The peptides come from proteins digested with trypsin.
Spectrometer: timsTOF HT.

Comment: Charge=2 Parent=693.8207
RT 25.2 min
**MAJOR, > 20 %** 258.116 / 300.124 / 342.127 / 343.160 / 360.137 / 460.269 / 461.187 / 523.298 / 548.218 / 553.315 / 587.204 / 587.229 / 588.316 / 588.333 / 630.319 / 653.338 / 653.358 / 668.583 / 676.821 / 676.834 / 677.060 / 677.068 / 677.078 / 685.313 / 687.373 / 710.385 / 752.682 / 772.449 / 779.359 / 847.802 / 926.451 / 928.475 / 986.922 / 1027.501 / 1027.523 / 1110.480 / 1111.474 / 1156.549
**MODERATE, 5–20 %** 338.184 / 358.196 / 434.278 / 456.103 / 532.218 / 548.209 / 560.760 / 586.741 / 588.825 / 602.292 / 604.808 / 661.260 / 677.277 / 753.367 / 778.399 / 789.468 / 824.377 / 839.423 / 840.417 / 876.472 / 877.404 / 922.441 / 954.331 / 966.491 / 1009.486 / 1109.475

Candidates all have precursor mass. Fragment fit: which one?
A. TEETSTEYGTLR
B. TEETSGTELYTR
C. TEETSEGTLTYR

C - TEETSEGTLTYR. Matched b and y ions by option: 7 for A, 8 for B and 10 for C.

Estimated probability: 99%
Matched peaks: 338.184 y2 | 342.127 b3-H2O | 360.137 b3 | 461.187 b4 | 548.218 b5 | 653.358 y5 | 685.313 p-NH3^2 | 710.385 y6 | 839.423 y7 | 926.451 y8 | 1009.486 y9-H2O | 1027.501 y9 | 1156.549 y10